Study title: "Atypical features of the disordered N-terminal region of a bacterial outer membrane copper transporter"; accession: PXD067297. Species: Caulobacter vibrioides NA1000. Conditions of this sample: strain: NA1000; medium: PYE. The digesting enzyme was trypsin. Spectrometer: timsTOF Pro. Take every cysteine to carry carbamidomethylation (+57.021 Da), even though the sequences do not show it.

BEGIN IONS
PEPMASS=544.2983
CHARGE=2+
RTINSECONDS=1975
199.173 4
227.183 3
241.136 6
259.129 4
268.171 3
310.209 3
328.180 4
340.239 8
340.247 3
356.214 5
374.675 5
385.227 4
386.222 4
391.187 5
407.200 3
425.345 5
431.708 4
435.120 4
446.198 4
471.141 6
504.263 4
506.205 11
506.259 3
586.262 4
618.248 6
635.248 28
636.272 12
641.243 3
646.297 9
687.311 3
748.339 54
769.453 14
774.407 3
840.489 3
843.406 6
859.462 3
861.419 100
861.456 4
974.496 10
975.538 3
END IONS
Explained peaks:
  391.187 y3 +DEK
  506.205 y4 +D
  635.248 y5 +E
  748.339 y6 +I
  374.675 y6++
  861.419 y7 +L
  974.496 y8 +I
  259.129 y2-NH3
  843.406 y7-H2O
Top hit: LILIEDDEK
Assignment confidence: confident, 99%
Share of listed intensity explained: 60%
Source protein: Two-component response regulator protein (CCNA_01845, A0A0H3C8Y0)
Measured neutral mass: 1086.582 Da
Order not fixed by the main ion series: D7-K9